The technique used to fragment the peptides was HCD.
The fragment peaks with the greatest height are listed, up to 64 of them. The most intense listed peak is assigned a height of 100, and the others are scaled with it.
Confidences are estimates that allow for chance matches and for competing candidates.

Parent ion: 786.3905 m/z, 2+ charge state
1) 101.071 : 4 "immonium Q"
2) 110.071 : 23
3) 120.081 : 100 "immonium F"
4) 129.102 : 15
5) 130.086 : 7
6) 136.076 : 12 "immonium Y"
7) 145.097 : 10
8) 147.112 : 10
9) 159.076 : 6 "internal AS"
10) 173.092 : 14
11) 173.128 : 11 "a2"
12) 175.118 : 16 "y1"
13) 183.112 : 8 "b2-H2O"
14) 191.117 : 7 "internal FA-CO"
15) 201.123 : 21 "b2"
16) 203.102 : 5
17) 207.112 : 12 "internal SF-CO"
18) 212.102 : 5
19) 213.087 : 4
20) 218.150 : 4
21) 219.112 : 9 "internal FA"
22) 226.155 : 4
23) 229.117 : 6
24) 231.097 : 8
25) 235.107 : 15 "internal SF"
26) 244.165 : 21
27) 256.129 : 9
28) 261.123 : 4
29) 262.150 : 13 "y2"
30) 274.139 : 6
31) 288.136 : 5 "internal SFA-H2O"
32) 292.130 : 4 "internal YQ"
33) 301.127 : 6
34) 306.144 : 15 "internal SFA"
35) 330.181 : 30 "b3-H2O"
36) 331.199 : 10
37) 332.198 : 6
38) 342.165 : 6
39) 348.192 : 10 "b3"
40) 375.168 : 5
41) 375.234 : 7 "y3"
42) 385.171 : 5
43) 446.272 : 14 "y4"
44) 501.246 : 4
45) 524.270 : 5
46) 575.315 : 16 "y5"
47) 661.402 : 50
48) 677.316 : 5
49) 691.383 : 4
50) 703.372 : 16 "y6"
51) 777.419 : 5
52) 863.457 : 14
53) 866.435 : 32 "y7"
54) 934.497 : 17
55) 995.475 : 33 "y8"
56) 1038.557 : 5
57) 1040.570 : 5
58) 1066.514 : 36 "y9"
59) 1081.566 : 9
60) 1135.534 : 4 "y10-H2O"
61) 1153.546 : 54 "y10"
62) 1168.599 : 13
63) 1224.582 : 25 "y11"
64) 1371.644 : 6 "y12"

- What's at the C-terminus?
  R, that is, arginine.

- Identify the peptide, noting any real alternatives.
  LSFASAEYQEALSR
Certainty: high
Runners-up: none found

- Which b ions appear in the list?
  b2 and b3.